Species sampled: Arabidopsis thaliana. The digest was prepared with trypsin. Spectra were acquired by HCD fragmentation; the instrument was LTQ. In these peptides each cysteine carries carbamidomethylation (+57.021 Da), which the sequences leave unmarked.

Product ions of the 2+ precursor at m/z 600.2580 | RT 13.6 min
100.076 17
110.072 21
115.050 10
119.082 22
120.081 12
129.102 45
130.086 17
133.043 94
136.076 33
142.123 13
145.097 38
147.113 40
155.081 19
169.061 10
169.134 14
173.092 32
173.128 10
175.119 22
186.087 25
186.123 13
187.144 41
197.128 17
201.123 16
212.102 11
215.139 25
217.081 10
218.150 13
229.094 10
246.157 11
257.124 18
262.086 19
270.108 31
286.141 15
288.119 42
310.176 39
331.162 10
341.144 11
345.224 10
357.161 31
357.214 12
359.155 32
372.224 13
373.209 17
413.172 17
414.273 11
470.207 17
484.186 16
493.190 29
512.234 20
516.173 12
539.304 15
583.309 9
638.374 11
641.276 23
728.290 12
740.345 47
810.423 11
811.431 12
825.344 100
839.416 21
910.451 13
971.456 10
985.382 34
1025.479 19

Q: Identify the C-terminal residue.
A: K = lysine.

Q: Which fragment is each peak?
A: y1 at 147.113; y2 at 310.176; y3 at 470.207; y5 at 728.290; y6 at 825.344; y6^2 at 413.172; y7 at 985.382; y7^2 at 493.190; b2 at 215.139; y1-H2O at 129.102; y1-NH3 at 130.086; y7-H2O^2 at 484.186; b2-H2O at 197.128; b3-H2O at 357.161; a2 at 187.144; int. CPEE at 516.173; imm C(cam) at 133.043; imm Y at 136.076

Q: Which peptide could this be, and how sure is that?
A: LTCPEECYK (99%)
Probable second peptide in the scan: GGNDGCYTCGDVGHVAR, charge 3, m/z 598.91; its peaks: b2 at 115.050; y1 at 175.119; b3 at 229.094; y2 at 246.157; y3 at 345.224; y5 at 539.304; y6 at 638.374; y8 at 810.423